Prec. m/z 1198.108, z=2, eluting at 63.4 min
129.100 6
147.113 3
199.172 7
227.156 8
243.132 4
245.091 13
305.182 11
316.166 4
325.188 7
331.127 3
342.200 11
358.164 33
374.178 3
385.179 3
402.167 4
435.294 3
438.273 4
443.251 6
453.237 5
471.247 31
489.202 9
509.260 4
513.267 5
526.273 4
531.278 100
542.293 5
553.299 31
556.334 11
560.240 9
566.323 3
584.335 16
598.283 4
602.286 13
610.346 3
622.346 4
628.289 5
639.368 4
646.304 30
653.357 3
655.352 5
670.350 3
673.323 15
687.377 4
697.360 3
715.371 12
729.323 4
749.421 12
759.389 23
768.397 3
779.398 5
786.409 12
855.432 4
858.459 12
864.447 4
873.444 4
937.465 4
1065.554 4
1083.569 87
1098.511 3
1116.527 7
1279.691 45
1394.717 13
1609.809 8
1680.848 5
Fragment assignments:
| m/z | ion |
|---|---|
| 147.11 | y_1 |
| 243.13 | internal-EL |
| 305.18 | y_3 |
| 325.19 | internal-VPQ |
| 331.13 | internal-SQD |
| 342.20 | b_3 |
| 358.16 | internal-LDE |
| 374.18 | internal-ELM |
| 438.27 | internal-PQVL |
| 443.25 | a_4 |
| 453.24 | b_4-H2O |
| 471.25 | b_4 |
| 489.20 | internal-DELM |
| 513.27 | y_5-H2O |
| 531.28 | y_5 |
| 553.30 | internal-PQVLD |
| 556.33 | a_5 |
| 566.32 | b_5-H2O |
| 584.34 | b_5 |
| 628.29 | y_6-H2O |
| 646.30 | y_6 |
| 687.38 | a_6 |
| 697.36 | b_6-H2O |
| 715.37 | b_6 |
| 759.39 | y_7 |
| 768.40 | b_7-H2O |
| 786.41 | b_7 |
| 855.43 | b_8-H2O |
| 858.46 | y_8 |
| 873.44 | b_8 |
| 1065.55 | y_10-H2O |
| 1083.57 | y_10 |
| 1098.51 | b_10-H2O |
| 1116.53 | b_10 |
| 1279.69 | y_12 |
| 1394.72 | y_13 |
| 1609.81 | y_15 |
| 1680.85 | y_16 |
Candidate sequences:
1. LLDELMASQDPVPQVLDPESAK, 99%
Modified residues: none
Formula: C104H171N25O37S
Calculated monoisotopic mass: 2394.1988 Da
Cleavages seen: 15 of 21
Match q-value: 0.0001

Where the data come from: Proteins were subjected to digestion with trypsin.